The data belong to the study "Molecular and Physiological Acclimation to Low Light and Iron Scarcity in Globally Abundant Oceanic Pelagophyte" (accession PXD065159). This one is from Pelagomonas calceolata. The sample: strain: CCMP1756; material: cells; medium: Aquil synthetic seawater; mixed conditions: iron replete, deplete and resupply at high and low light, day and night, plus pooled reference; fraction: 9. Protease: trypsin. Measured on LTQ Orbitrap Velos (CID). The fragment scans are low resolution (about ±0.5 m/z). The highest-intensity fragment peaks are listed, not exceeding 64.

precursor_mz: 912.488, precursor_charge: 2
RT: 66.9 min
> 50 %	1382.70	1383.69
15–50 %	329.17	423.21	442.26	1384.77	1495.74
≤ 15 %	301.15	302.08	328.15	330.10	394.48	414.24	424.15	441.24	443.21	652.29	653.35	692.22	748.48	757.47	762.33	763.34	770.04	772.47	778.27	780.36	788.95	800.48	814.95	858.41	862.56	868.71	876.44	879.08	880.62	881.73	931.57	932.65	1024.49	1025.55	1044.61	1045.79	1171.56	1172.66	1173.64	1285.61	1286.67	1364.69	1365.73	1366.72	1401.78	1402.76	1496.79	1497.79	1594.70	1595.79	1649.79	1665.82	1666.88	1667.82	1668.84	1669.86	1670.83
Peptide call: (+229.16)-VIPNFMLQGGDFTR
Estimated probability: 0.99
Runners-up: none in contention
Modifications: a TMT 6/10/11-plex tag on the N-terminus
Monoisotopic mass: 1822.9603 Da
Cleavages seen: 11 of 13
Precursor neutral mass: 1822.961 Da
Stretches of unproven order: F12-T13
Assigned peaks:
a(1) 301.15
b(1) 329.17
a(2) 414.24
y(3) 423.21
y(3) isotope 424.15
b(2) 442.26
b(2) isotope 443.21
y(6) 652.29
y(13)++ 748.48
y(7)-H2O 762.33
y(7)-NH3 763.34
a(5) 772.47
y(7) 780.36
b(5) 800.48
y(8)-NH3 876.44
b(6) 931.57
y(9) 1024.49
y(9) isotope 1025.55
b(7) 1044.61
b(7) isotope 1045.79
y(10) 1171.56
b(8) 1172.66
b(8) isotope 1173.64
y(11) 1285.61
b(10) 1286.67
y(12)-H2O 1364.69
y(12) 1382.70
y(12) isotope 1383.69
b(11) 1401.78
b(11) isotope 1402.76
y(13) 1495.74
y(13) isotope 1496.79
b(13) 1649.79